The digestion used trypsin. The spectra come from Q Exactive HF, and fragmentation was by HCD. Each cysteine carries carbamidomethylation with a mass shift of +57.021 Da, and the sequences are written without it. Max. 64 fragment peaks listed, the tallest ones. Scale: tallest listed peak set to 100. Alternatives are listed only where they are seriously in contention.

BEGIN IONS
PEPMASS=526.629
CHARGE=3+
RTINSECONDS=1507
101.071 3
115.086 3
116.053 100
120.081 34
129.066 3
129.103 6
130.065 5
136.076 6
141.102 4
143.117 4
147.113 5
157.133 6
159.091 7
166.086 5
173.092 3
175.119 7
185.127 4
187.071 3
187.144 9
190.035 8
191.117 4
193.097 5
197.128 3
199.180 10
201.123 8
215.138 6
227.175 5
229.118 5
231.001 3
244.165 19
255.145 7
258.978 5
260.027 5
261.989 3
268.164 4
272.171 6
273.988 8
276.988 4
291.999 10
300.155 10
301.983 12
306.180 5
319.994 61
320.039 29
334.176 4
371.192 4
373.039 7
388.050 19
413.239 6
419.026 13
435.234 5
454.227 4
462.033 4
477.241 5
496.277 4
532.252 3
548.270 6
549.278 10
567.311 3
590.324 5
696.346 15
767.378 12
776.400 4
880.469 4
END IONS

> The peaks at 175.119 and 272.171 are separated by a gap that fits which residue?
Taking the difference yields 97.052, in agreement with proline (P), residue mass 97.053.

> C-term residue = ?
R, arginine.

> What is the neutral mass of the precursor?
Taking the proton mass 1.00728 off the m/z and then multiplying by 3 gives 1576.865 Da.

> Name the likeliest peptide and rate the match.
IIDALATLAFNYPR
ID confidence: 0.99
Lower-ranked matches: none found

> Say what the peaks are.
imm. F 120.081 | imm. Y 136.076 | y1 175.119 | a2 199.180 | b2 227.175 | y2-NH3 255.145 | y2 272.171 | internal-IDA 300.155 | internal-DALA 371.192 | b4 413.239 | y3 435.234 | y4-NH3 532.252 | y4 549.278 | y5 696.346 | y6 767.378 | y7 880.469

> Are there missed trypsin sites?
Zero missed sites.

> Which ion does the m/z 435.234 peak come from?
m/z 435.234 is identified as y3, representing the last 3 residues (YPR), charge 1+.

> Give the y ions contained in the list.
y1, y2, y3, y4, y5, y6 and y7.